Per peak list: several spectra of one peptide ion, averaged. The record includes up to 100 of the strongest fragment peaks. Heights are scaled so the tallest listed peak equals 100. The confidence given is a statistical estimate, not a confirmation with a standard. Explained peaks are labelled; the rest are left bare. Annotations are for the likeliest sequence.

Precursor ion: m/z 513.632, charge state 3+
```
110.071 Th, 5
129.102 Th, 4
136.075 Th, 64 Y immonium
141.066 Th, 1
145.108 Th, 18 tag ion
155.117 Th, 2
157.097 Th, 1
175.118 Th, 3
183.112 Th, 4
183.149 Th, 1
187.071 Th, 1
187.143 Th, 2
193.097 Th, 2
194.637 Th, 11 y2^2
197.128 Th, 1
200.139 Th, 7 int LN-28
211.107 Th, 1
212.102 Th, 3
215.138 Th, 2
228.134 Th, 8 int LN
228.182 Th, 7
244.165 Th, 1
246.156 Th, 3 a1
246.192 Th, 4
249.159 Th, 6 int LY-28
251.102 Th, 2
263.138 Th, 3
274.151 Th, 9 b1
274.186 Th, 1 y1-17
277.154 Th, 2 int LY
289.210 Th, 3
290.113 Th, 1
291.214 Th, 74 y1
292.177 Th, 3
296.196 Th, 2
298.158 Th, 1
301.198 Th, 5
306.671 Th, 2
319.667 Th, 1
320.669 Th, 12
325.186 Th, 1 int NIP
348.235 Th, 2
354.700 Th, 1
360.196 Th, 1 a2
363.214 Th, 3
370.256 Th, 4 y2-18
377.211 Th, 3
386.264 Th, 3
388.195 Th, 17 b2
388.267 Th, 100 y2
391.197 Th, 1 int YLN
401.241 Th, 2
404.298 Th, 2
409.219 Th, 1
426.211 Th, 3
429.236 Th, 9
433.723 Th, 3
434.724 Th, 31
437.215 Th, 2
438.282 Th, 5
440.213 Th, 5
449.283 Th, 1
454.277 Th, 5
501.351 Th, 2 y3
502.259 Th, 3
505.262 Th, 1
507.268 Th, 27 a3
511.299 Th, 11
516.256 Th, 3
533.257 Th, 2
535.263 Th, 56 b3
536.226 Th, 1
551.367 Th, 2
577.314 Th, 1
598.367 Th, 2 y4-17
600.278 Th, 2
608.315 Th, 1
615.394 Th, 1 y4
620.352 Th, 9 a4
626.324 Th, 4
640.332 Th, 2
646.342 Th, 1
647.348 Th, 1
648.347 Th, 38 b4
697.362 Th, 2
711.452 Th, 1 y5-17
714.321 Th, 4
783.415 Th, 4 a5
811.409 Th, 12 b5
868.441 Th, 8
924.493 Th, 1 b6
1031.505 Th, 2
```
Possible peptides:
#1 [+144.1021]-ENFLYLNIPK[+144.1021]	very strong
PTMs: an iTRAQ 4-plex tag on the N-terminus and an iTRAQ 4-plex tag on K10
Chemical formula: C68[13C]6H115N15[15N]2O18
Intensity explained: 69%

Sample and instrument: This sample is of Plasmodium falciparum origin. These are HCD spectra.